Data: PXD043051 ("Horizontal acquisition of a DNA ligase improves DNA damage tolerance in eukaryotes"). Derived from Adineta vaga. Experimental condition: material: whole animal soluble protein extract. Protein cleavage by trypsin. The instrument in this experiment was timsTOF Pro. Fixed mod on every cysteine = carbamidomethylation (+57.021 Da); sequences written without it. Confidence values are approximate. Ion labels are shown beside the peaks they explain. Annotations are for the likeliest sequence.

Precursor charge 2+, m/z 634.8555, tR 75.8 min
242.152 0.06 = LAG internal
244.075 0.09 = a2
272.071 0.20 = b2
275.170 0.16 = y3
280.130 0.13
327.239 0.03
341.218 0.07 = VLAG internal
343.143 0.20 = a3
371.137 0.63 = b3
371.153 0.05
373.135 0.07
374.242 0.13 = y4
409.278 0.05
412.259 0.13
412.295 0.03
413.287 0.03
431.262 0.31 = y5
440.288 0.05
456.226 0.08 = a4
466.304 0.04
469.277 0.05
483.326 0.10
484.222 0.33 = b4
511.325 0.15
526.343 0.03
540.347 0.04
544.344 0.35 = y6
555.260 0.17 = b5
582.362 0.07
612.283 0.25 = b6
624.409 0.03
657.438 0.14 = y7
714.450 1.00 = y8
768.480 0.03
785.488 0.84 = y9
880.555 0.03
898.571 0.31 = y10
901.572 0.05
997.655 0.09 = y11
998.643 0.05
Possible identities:
  (pyro)-ECVLAGLLGVAGK [90%]
Modifications: cyclisation to pyroglutamate on the N-terminus; Chemical formula: C56H97N15O16S; Matched intensity: 82%; Cleavages seen: 9 of 12; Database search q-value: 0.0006; Measured neutral mass: 1267.696 Da